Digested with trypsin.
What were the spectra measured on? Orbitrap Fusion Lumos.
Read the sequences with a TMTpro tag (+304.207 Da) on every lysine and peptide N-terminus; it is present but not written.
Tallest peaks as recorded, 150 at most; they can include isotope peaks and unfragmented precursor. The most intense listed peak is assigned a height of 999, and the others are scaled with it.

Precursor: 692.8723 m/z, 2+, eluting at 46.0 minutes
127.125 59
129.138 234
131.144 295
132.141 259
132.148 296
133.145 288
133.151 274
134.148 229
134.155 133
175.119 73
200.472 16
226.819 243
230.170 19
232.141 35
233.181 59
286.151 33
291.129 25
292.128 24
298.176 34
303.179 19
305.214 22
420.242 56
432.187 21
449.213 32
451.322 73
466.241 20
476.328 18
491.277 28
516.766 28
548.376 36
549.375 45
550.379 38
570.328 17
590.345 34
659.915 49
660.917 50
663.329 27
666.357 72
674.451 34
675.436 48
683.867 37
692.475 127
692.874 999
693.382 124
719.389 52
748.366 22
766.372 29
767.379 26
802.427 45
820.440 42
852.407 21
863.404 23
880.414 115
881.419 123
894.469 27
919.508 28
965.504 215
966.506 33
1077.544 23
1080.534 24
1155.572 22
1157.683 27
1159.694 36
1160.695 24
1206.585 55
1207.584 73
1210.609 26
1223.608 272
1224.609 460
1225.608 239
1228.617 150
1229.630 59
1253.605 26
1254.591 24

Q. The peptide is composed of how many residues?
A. Residues: 9.

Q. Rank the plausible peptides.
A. DAVETVYQR (prob. 99%)

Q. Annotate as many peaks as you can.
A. reporter ion (127.125); reporter ion (129.138); reporter ion (131.144); reporter ion (132.141); reporter ion (132.148); reporter ion (133.145); reporter ion (133.151); reporter ion (134.148); reporter ion (134.155); y1 (175.119); y2-NH3 (286.151); y2 (303.179); intact tag (305.214); b1 (420.242); y3-NH3 (449.213); y3 (466.241); b2 (491.277); b3 (590.345); y5 (666.357); p-H2O++ (683.867); p++ (692.874); b4 (719.389); b5-H2O (802.427); b5 (820.440); y7 (894.469); b6 (919.508); y8 (965.504); y8 iso1 (966.506)

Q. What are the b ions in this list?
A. b1, b2, b3, b4, b5 and b6.

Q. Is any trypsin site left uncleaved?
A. The peptide contains none.

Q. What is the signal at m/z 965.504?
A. Ion y8 is the peak at m/z 965.504: the last 8 residues (AVETVYQR), charge 1+.